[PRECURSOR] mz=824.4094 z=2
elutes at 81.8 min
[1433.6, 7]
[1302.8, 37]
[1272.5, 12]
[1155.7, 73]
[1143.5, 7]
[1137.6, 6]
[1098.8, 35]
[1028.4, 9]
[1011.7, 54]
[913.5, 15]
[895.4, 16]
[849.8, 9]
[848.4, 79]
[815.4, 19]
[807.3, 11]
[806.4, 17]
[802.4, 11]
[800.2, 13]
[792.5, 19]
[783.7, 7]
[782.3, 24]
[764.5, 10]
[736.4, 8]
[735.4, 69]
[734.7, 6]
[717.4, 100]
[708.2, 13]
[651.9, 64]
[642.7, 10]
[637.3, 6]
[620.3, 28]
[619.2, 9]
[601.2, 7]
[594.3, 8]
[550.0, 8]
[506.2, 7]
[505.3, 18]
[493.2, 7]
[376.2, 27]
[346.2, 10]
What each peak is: y10^2 (717.4) | y5 (848.4) | y8 (1155.7) | y4 (735.4) | y9^2 (651.9) | y6 (1011.7) | y9 (1302.8) | y7 (1098.8) | y3 (620.3) | y1 (376.2) | b7-18 (782.3) | precursor-18^2 (815.4) | y2 (505.3) | b8-18 (895.4) | b8 (913.5) | b7 (800.2) | b11 (1272.5) | b3 (346.2) | b6-18 (619.2) | b9 (1028.4) | y4 13C (736.4) | y10 (1433.6) | b4 (493.2) | b10 (1143.5) | b6 (637.3) | y8-18 (1137.6)
Candidate: TLMFGSYLDDEK(tmt)
Assignment confidence: near certain
Modifications: a TMT 6/10/11-plex tag on K12
Molecular formula: C71[13C]4H115N14[15N]O24S
Error: -1.3 ppm
Share of listed intensity explained: 84%
Backbone bonds with an ion: 10 of 11
Order not fixed by the main ion series: T1-L2

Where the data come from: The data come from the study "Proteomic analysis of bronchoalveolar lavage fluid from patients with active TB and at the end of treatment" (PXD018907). The sample derives from Homo sapiens. Proteolytic enzyme: trypsin. MS/MS on Orbitrap Fusion Lumos, fragmentation by CID. Fragment m/z values are accurate only to about 0.5.